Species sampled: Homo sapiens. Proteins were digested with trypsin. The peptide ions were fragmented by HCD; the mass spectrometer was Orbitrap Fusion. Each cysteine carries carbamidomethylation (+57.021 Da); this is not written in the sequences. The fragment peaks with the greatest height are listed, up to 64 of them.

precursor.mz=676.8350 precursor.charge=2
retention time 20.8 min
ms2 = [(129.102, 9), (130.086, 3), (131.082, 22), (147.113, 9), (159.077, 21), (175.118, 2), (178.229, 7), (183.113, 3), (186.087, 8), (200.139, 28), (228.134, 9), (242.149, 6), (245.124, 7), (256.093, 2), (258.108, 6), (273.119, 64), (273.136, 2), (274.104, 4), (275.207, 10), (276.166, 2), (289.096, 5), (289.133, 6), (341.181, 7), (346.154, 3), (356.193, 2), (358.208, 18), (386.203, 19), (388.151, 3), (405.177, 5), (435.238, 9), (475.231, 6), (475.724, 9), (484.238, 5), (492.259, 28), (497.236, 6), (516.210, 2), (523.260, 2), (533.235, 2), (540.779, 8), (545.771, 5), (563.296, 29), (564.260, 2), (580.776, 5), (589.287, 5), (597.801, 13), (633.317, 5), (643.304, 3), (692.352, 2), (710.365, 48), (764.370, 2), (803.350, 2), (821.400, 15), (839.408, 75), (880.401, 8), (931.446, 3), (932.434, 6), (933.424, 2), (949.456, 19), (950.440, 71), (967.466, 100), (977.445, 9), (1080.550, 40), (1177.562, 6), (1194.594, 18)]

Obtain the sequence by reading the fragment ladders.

Precursor m/z 676.8350, charge 2+, neutral mass 1351.655 Da.

Starting from water plus a proton (19.018), the y series reads from the C-terminus:
y1 147.113: +128.095 = K
y2 275.207: +128.094 = K
y3 435.238: +160.031 = C(+57.02)
y4 492.259: +57.021 = G
y5 563.296: +71.037 = A
y6 710.365: +147.069 = F
y7 839.408: +129.043 = E
y8 967.466: +128.058 = Q
y9 1080.550: +113.084 = L/I
y10 1194.594: +114.044 = N
From the final y ion to the full peptide (MH+): 158.07 = possibly A + S, or G + T (order not shown)

b-ion ladder, read starting at the N-terminus, from a single proton (1.007):
b2 159.077: +158.070 = possibly A + S, or G + T (order not shown)
b3 273.119: +114.042 = N
b4 386.203: +113.084 = L/I
b6 643.304: +257.101 = possibly A + W, or C(+57.02) + P, or E + Q (order not shown)

These singly charged ions give only part of the sequence: [158.070 Da]NLQEFAGCKK. Any L could be I.

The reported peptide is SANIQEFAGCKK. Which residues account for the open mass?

The gap of 158.070 is SA, calculated 158.069.
Peptide mass: 1351.655 Da (calculated).

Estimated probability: 99%
Labelled peaks:
mz,ion
129.102,y1-18
130.086,y1-17
131.082,a2
147.113,y1
159.077,b2
186.087,internal AN
200.139,internal NI-28
228.134,internal NI
242.149,internal IQ
245.124,a3
256.093,b3-17
258.108,internal QE
273.119,b3
275.207,y2
289.096,internal AGC
289.133,internal CK
346.154,internal GCK
356.193,internal NIQ
358.208,a4
386.203,b4
405.177,internal QEF
435.238,y3
475.231,y4-17
475.724,y8-17^2+
484.238,y8^2+
492.259,y4
497.236,b5-17
540.779,y9^2+
563.296,y5
589.287,y10-17^2+
597.801,y10^2+
633.317,y11^2+
643.304,b6
710.365,y6
821.400,y7-18
839.408,y7
949.456,y8-18
950.440,y8-17
967.466,y8
1080.550,y9
1177.562,y10-17
1194.594,y10